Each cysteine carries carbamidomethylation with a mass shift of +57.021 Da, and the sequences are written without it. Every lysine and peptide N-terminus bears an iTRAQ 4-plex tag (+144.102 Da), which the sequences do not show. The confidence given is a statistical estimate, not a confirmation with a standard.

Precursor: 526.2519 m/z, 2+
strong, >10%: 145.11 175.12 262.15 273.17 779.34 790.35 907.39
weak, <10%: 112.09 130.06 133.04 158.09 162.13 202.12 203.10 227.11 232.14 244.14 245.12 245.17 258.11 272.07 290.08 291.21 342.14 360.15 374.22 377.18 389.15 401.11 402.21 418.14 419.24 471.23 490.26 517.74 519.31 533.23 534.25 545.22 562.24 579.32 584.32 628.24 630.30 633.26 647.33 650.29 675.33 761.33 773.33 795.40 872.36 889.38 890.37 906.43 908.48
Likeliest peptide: QECLDSR
Confidence in the match: very high
Close rivals: none close
PTMs: only the fixed ones | Formula: C38[13C]3H70N13[15N]O16S | Error: +0.6 ppm | Explained intensity: 75% | Backbone bonds with an ion: 6 of 6 | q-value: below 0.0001 | Source protein: Proteasome subunit alpha type-1 (Psma1, Q9R1P4) | Measured neutral mass: 1050.489 Da
Assigned peaks:
mz,ion
112.09,immonium R-NH3
133.04,immonium C(cam)
145.11,tag ion
158.09,y1-NH3
175.12,y1
244.14,y2-H2O
245.12,y2-NH3
245.17,a1
262.15,y2
272.07,internal EC-H2O
273.17,b1
290.08,internal EC
360.15,y3-NH3
374.22,a2
377.18,y3
389.15,internal CLD
402.21,b2
490.26,y4
517.74,prec-NH3 2+
534.25,a3
545.22,b3-NH3
562.24,b3
633.26,y5-NH3
647.33,a4
650.29,y5
675.33,b4
761.33,y6-H2O
773.33,b5-NH3
779.34,y6
790.35,b5

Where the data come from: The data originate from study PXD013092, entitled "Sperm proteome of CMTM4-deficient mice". Species sampled: Mus musculus. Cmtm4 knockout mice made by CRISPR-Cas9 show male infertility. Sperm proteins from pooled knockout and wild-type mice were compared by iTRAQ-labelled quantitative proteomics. The sample was digested using trypsin. Mass spectrometer used: Q Exactive.